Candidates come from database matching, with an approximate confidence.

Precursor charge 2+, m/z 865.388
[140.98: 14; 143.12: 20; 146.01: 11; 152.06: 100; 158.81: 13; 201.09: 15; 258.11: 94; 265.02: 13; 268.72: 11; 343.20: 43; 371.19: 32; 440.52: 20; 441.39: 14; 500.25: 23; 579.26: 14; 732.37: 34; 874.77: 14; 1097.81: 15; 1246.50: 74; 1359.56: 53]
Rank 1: AEGILENDQMEHSEK 90%
Mods: none; Elemental formula: C70H112N20O29S; Share of listed intensity explained: 45%; Bond coverage: 5 of 14; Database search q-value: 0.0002; Taxon: Caenorhabditis elegans; Observed mass: 1728.761 Da; Stretches of unproven order: A1-E2, E6-E11, H12-K15
Peak labels:
[140.98: 14 unassigned; 143.12: 20 unassigned; 146.01: 11 unassigned; 152.06: 100 unassigned; 158.81: 13 unassigned; 201.09: 15 b2; 258.11: 94 b3; 265.02: 13 unassigned; 268.72: 11 unassigned; 343.20: 43 a4; 371.19: 32 b4; 440.52: 20 unassigned; 441.39: 14 unassigned; 500.25: 23 y4; 579.26: 14 unassigned; 732.37: 34 unassigned; 874.77: 14 unassigned; 1097.81: 15 unassigned; 1246.50: 74 y10; 1359.56: 53 unassigned]

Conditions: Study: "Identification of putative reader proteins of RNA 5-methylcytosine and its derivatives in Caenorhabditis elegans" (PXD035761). In terms of species, the sample is from Caenorhabditis elegans. Sample details: material: whole worm lysate, RNA bait pulldown; time: gravid adult; medium: NGM plates with E. coli HB101. The proteins had been digested by trypsin. Mass spectrometer used: Q Exactive. These are deconvoluted peaks, so an ion of higher charge, the precursor included, can appear at its 1+ m/z.